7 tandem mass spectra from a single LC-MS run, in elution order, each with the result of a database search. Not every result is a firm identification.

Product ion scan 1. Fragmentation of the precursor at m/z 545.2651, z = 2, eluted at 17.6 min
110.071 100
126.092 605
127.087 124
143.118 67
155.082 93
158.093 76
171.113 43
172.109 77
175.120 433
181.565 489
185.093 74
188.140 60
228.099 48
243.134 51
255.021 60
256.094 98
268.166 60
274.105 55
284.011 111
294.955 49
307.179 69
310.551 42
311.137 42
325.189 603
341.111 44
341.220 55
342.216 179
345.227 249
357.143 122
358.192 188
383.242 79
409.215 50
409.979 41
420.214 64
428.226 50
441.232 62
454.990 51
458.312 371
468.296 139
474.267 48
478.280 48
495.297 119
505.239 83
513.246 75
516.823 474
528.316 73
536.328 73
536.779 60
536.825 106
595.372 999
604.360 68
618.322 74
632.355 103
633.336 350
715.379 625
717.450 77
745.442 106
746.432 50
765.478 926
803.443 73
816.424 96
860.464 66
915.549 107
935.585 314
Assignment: DGTTPLESNR
Confidence: 0.90
PTMs: none | Calculated mass: 1088.5098 Da | Precursor error: +5.3 ppm
Matched peaks:
110.071 100 ?
126.092 605 ?
127.087 124 ?
143.118 67 ?
155.082 93 ?
158.093 76 y1-NH3
171.113 43 ?
172.109 77 ?
175.120 433 y1
181.565 489 ?
185.093 74 ?
188.140 60 ?
228.099 48 ?
243.134 51 ?
255.021 60 ?
256.094 98 b3-H2O
268.166 60 ?
274.105 55 b3
284.011 111 ?
294.955 49 ?
307.179 69 ?
310.551 42 ?
311.137 42 ?
325.189 603 ?
341.111 44 ?
341.220 55 ?
342.216 179 ?
345.227 249 ?
357.143 122 b4-H2O
358.192 188 y6++
383.242 79 ?
409.215 50 ?
409.979 41 ?
420.214 64 ?
428.226 50 ?
441.232 62 ?
454.990 51 ?
458.312 371 ?
468.296 139 ?
474.267 48 ?
478.280 48 ?
495.297 119 ?
505.239 83 y4
513.246 75 ?
516.823 474 ?
528.316 73 ?
536.328 73 ?
536.779 60 ?
536.825 106 ?
595.372 999 ?
604.360 68 ?
618.322 74 y5
632.355 103 ?
633.336 350 ?
715.379 625 y6
717.450 77 ?
745.442 106 ?
746.432 50 ?
765.478 926 ?
803.443 73 ?
816.424 96 y7
860.464 66 ?
915.549 107 ?
935.585 314 ?

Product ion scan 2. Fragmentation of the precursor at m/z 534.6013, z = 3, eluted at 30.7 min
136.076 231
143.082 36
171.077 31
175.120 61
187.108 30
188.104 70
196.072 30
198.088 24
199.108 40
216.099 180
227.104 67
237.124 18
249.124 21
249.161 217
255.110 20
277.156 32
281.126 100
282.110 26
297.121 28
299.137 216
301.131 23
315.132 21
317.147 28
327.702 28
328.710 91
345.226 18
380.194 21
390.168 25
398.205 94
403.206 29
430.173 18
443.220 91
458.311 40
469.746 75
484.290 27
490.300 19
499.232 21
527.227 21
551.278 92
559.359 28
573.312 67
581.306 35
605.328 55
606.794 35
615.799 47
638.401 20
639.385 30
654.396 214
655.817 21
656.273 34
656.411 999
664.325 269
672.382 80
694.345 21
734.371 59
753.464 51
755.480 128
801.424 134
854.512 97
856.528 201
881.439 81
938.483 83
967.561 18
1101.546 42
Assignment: none found

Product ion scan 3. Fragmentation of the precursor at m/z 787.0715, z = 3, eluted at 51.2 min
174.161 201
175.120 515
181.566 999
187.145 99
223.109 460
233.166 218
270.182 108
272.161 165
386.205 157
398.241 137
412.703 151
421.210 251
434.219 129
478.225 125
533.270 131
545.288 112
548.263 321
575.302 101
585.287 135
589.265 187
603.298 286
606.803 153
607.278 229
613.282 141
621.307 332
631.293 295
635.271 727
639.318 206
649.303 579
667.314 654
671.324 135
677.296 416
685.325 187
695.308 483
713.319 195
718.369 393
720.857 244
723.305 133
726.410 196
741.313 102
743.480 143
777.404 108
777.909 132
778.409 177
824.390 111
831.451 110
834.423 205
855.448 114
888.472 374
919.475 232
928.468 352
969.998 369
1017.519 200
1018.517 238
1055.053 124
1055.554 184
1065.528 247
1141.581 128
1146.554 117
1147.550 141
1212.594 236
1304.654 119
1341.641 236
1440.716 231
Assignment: no peptide assigned

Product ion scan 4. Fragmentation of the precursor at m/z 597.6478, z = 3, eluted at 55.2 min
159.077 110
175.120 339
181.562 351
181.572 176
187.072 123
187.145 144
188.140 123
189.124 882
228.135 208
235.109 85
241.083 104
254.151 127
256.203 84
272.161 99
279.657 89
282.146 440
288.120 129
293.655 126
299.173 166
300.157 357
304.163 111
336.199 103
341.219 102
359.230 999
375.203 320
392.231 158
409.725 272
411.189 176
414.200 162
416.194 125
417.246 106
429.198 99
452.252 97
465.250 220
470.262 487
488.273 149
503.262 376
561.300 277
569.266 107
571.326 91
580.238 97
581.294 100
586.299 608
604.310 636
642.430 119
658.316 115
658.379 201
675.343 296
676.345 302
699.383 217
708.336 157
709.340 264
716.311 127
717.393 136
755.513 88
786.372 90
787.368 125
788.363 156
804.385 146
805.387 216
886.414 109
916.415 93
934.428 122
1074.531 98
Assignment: unassigned

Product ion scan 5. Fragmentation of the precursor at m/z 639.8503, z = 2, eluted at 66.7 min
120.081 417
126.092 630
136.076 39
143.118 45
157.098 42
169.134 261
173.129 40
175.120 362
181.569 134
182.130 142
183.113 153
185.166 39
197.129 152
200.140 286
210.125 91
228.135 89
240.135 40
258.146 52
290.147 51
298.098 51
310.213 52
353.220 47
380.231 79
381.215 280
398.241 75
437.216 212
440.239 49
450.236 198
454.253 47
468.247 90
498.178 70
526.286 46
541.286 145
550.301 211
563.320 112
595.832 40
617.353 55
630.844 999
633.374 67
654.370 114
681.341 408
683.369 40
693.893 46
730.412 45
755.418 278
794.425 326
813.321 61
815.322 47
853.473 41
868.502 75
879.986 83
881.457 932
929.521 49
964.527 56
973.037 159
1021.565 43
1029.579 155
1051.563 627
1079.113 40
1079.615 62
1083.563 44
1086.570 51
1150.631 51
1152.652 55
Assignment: QVK[Acetyl]SLMIFDR
Confidence: 0.99
PTMs: acetylation on K3 | Calculated mass: 1277.6802 Da | Precursor error: +4.6 ppm
Matched peaks:
120.081 417 imm F
126.092 630 imm K(ac)-NH3
136.076 39 ?
143.118 45 imm K(ac)
157.098 42 ?
169.134 261 ?
173.129 40 ?
175.120 362 y1
181.569 134 ?
182.130 142 ?
183.113 153 ?
185.166 39 ?
197.129 152 ?
200.140 286 a2
210.125 91 b2-H2O
228.135 89 b2
240.135 40 int. K[Acetyl]S-H2O
258.146 52 int. K[Acetyl]S
290.147 51 y2
298.098 51 ?
310.213 52 ?
353.220 47 ?
380.231 79 b3-H2O
381.215 280 b3-NH3
398.241 75 b3
437.216 212 y3
440.239 49 ?
450.236 198 ?
454.253 47 ?
468.247 90 b4-NH3
498.178 70 ?
526.286 46 y8++
541.286 145 ?
550.301 211 y4
563.320 112 ?
595.832 40 ?
617.353 55 ?
630.844 999 precursor-H2O++
633.374 67 ?
654.370 114 ?
681.341 408 y5
683.369 40 ?
693.893 46 ?
730.412 45 ?
755.418 278 ?
794.425 326 y6
813.321 61 ?
815.322 47 ?
853.473 41 ?
868.502 75 ?
879.986 83 ?
881.457 932 y7
929.521 49 ?
964.527 56 ?
973.037 159 ?
1021.565 43 ?
1029.579 155 ?
1051.563 627 y8
1079.113 40 ?
1079.615 62 ?
1083.563 44 ?
1086.570 51 b9-H2O
1150.631 51 y9
1152.652 55 ?

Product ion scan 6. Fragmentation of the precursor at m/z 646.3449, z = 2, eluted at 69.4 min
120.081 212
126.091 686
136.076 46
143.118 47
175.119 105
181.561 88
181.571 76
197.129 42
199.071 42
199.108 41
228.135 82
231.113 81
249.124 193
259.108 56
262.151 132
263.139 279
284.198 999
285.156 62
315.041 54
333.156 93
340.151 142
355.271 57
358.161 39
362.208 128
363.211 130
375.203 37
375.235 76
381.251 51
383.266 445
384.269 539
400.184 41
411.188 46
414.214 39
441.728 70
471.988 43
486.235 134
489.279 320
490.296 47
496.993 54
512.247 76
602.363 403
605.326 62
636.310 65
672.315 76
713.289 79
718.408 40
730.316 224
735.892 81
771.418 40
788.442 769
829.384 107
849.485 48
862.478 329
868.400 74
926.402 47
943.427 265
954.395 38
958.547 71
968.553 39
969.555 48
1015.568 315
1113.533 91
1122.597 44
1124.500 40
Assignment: EFGK[Acetyl]WLNLSR
Confidence: 0.99
PTMs: acetylation on K4 | Calculated mass: 1290.6721 Da | Precursor error: +2.5 ppm
Matched peaks:
120.081 212 imm F
126.091 686 imm K(ac)-NH3
136.076 46 ?
143.118 47 imm K(ac)
175.119 105 y1
181.561 88 ?
181.571 76 ?
197.129 42 ?
199.071 42 ?
199.108 41 ?
228.135 82 ?
231.113 81 ?
249.124 193 a2
259.108 56 b2-H2O
262.151 132 y2
263.139 279 ?
284.198 999 ?
285.156 62 ?
315.041 54 ?
333.156 93 ?
340.151 142 ?
355.271 57 ?
358.161 39 ?
362.208 128 ?
363.211 130 ?
375.203 37 int. FGK[Acetyl]
375.235 76 y3
381.251 51 ?
383.266 445 ?
384.269 539 ?
400.184 41 ?
411.188 46 ?
414.214 39 int. GK[Acetyl]W
441.728 70 ?
471.988 43 ?
486.235 134 b4-H2O
489.279 320 y4
490.296 47 ?
496.993 54 ?
512.247 76 ?
602.363 403 y5
605.326 62 ?
636.310 65 ?
672.315 76 b5-H2O
713.289 79 ?
718.408 40 ?
730.316 224 ?
735.892 81 ?
771.418 40 y6-NH3
788.442 769 y6
829.384 107 ?
849.485 48 ?
862.478 329 ?
868.400 74 ?
926.402 47 ?
943.427 265 ?
954.395 38 ?
958.547 71 y7
968.553 39 ?
969.555 48 ?
1015.568 315 y8
1113.533 91 ?
1122.597 44 ?
1124.500 40 ?

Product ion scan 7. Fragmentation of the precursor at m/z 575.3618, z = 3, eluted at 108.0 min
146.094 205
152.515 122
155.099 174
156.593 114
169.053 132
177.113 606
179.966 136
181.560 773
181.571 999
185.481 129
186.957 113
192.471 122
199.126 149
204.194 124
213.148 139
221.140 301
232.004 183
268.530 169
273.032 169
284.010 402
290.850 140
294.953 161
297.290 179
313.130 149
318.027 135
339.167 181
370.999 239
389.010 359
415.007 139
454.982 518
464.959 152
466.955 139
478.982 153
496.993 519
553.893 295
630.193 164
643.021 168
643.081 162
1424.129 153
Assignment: unassigned

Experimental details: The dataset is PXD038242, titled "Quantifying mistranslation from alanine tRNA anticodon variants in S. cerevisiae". The sample was obtained from Saccharomyces cerevisiae. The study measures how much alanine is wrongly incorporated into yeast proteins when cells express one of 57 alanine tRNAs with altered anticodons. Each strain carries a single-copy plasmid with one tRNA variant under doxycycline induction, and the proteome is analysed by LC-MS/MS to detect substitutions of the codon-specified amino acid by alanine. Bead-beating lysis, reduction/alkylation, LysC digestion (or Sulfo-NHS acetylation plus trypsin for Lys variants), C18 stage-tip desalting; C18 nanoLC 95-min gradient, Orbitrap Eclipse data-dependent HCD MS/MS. Sample conditions: material: cells; medium: medium lacking leucine and uracil. Peptides were produced with trypsin as the protease. Instrument: Orbitrap Eclipse, HCD.